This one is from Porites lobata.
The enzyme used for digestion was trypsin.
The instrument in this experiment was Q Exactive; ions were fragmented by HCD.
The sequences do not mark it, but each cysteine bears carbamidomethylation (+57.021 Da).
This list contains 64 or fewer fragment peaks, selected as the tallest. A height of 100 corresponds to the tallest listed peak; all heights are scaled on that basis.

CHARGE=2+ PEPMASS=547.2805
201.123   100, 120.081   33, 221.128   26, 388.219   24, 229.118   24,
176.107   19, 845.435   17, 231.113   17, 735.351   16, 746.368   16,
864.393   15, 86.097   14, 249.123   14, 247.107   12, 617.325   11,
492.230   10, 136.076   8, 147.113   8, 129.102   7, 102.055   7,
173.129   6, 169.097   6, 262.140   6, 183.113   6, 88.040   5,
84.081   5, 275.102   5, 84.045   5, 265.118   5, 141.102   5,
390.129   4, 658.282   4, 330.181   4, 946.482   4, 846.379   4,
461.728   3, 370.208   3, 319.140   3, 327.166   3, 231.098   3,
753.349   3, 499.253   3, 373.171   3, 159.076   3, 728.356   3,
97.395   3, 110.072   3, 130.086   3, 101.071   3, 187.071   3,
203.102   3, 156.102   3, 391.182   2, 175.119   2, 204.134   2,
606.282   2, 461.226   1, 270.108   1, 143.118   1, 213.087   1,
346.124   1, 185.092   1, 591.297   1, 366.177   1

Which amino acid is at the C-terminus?
Lysine (K)

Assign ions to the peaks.
147.113 = y1 +K; 204.134 = y2 +G; 388.219 = y4 +PS; 617.325 = y6 +TQ; 746.368 = y7 +E; 845.435 = y8 +V; 946.482 = y9 +T; 249.123 = b2 +FT; 129.102 = y1-H2O; 130.086 = y1-NH3; 370.208 = y4-H2O; 499.253 = y5-NH3; 728.356 = y7-H2O; 231.113 = b2-H2O; 330.181 = b3-H2O; 221.128 = a2; 327.166 = TQP internal; 84.045 = imm E-H2O; 84.081 = imm K-NH3; 101.071 = imm Q; 102.055 = imm E; 120.081 = imm F

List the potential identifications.
FTVETQPSGK [0.99]
Another precursor seems to contribute: DIEGSVTEDK, charge 2, m/z 546.76; its peaks: 229.118 = b2; 262.140 = y2; 391.182 = y3; 492.230 = y4; 591.297 = y5; 735.351 = y7; 864.393 = y8